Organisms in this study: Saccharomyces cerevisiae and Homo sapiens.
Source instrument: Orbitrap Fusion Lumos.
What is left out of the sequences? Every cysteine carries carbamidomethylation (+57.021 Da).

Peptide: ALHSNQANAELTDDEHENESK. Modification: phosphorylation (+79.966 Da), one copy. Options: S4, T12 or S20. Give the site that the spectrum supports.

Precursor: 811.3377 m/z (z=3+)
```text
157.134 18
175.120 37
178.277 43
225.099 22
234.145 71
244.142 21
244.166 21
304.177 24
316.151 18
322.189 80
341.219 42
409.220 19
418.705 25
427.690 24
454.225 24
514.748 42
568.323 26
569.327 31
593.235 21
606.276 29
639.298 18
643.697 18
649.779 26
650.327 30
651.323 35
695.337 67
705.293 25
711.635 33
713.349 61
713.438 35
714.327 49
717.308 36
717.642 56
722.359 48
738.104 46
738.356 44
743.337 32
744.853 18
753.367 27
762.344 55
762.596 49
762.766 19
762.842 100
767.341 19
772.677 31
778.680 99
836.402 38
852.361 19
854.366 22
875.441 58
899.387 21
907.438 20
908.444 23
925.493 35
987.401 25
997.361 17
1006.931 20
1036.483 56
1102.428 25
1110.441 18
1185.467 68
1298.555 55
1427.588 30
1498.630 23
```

A fit to b7 at 722.359, b8 at 836.402 and b10 at 1036.483 is obtained with T12 and not with S4. Evidence: y2 at 234.145, y5 at 606.276 and y6 at 743.337. Fits T12. Does not fit S20. T12 carries the modification: ALHSNQANAELT[Phospho]DDEHENESK.

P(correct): 99%
Peak annotations: 234.145 -> y2 | 606.276 -> y5 | 743.337 -> y6 | 987.401 -> y8 | 1102.428 -> y9 | 322.189 -> b3 | 409.220 -> b4 | 651.323 -> b6 | 722.359 -> b7 | 836.402 -> b8 | 418.705 -> b8(2+) | 907.438 -> b9 | 454.225 -> b9(2+) | 1036.483 -> b10 | 854.366 -> y7-18 | 427.690 -> y7-18(2+) | 1185.467 -> y10-98 | 593.235 -> y10-98(2+) | 1298.555 -> y11-98 | 649.779 -> y11-98(2+) | 1498.630 -> y13-98 | 1006.931 -> y18-98(2+) | 304.177 -> b3-18 | 1427.588 -> b13-18 | 157.134 -> a2 | 778.680 -> precursor-98(3+) | 225.099 -> int. HS | 908.444 -> b9 13C